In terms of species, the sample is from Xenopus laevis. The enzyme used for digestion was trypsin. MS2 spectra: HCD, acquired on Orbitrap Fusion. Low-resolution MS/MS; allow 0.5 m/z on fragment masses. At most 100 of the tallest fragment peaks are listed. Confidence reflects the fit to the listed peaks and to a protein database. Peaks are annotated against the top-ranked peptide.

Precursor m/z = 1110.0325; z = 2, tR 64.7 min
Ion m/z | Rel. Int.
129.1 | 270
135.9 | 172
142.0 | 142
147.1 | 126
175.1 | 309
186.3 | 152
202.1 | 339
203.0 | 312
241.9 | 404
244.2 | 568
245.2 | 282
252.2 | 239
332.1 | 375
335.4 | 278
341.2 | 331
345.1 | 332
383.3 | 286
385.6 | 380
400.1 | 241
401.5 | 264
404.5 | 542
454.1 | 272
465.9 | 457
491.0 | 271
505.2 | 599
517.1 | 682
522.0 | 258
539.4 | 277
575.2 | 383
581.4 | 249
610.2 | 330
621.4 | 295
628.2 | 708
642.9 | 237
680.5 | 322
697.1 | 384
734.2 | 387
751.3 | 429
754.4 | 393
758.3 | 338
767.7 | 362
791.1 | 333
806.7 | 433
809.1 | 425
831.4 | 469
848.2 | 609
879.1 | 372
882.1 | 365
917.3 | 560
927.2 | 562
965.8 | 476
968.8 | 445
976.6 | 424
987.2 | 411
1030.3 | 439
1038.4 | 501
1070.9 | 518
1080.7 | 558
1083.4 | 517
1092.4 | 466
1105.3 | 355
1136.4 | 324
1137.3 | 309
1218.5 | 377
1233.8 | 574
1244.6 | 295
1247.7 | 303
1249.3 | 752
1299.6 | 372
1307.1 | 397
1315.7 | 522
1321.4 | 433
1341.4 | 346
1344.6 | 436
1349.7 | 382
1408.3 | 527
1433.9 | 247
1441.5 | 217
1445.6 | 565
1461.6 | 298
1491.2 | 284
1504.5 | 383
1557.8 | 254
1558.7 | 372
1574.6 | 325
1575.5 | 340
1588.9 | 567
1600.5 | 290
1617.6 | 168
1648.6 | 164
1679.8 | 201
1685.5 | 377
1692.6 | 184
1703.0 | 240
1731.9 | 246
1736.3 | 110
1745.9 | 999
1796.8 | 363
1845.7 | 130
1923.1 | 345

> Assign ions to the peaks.
mz,ion
129.1,y1-H2O
147.1,y1
175.1,a2
244.2,y2
505.2,y4
517.1,b5
628.2,b6-NH3
734.2,y6
758.3,b7
848.2,y7
1105.3,y9
1218.5,y10
1461.6,y12
1574.6,y13
1575.5,y13 isotope
1703.0,y14

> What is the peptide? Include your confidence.
TTSNLQLNELEQNNDNFPK, very strong, 99%

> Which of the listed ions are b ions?
b5 and b7.

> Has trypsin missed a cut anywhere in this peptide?
No site was missed.